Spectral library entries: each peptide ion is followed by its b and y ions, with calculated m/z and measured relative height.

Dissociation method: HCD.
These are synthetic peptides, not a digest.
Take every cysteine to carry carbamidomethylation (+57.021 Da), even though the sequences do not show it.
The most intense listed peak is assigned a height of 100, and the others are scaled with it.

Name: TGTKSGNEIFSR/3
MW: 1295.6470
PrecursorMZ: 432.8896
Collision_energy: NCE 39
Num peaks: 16
159.0764 12 b2
175.1190 37 y1
205.1133 1 y3++
262.1510 24 y2
326.1767 2 y5++
409.2194 100 y3
475.2511 3 b5
519.2723 2 y9++
522.3035 26 y4
532.2725 3 b6
646.3155 9 b7
651.3461 5 y5
765.3890 2 y6
775.3581 5 b8
822.4105 7 y7
909.4424 19 y8

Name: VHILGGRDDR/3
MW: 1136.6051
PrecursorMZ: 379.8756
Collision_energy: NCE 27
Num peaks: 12
175.1190 12 y1
237.1346 27 b2
290.1459 22 y2
309.6513 1 y5++
338.1621 6 y6++
350.2187 5 b3
394.7041 37 y7++
405.1729 1 y3
451.2462 100 y8++
519.7756 14 y9++
675.3169 1 y6
788.4009 1 y7

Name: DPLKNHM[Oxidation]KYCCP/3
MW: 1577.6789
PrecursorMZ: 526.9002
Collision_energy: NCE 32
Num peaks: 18
116.0706 100 y1
213.0870 12 b2
276.1013 9 y2
326.1711 5 b3
353.1876 4 b6++
426.7053 3 b7++
436.1319 1 y3
454.2660 2 b4
490.7527 2 b8++
568.3090 2 b5
572.2844 5 b9++
627.2648 8 y9++
652.2997 14 b10++
683.8069 14 y10++
705.3679 3 b6
727.2902 3 y5
732.3151 13 b11++
874.3256 2 y6

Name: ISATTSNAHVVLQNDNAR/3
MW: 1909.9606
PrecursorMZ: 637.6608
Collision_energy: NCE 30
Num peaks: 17
175.1190 18 y1
201.1234 37 b2
360.1990 11 y3
475.2259 5 y4
583.3073 7 y10++
589.2689 12 y5
717.3275 13 y6
719.3633 20 y13++
769.8871 25 y14++
820.4109 44 y15++
830.4115 24 y7
855.9295 77 y16++
883.4268 5 b9
899.4456 100 y17++
929.4799 33 y8
1028.5483 14 y9
1165.6073 10 y10

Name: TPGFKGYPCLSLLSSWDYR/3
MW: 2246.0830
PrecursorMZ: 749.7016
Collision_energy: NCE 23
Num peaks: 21
175.1190 9 y1
338.1823 11 y2
453.2092 10 y3
504.7340 10 b9++
561.2761 20 b10++
604.7921 42 b11++
620.3220 5 y10++
639.2885 22 y4
661.3341 50 b12++
717.8762 57 b13++
726.3206 41 y5
751.3774 13 b7
761.3922 23 b14++
813.3526 100 y6
926.4366 63 y7
955.4613 10 b17++
1039.5208 16 y8
1121.5448 4 b10
1126.5527 24 y9
1208.5769 4 b11
1321.6609 4 b12

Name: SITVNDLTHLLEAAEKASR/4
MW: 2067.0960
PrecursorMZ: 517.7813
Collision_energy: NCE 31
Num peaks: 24
175.1190 8 y1
201.1234 54 b2
302.1711 4 b3
333.1881 8 y3
366.7036 5 y7++
431.2249 3 y8++
461.2831 4 y4
518.6143 5 y14+++
544.3090 5 y10++
556.6285 23 y15+++
589.6514 16 y16+++
590.3256 18 y5
612.8384 20 y11++
623.3339 29 y17+++
661.3628 5 y6
663.3622 21 y12++
719.9042 9 y13++
732.3999 8 y7
777.4177 15 y14++
834.4392 100 y15++
861.4424 11 y8
974.5266 16 y9
1087.6106 4 y10
1224.6696 3 y11

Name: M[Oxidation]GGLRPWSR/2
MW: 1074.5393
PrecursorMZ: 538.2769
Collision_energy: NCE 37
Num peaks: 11
175.1190 61 y1
205.0641 9 b2
262.0856 7 b3
262.1510 7 y2
273.1452 4 y4++
436.2485 8 y7++
448.2303 5 y3
464.7592 38 y8++
531.2708 10 b5
545.2831 100 y4
901.4349 3 b8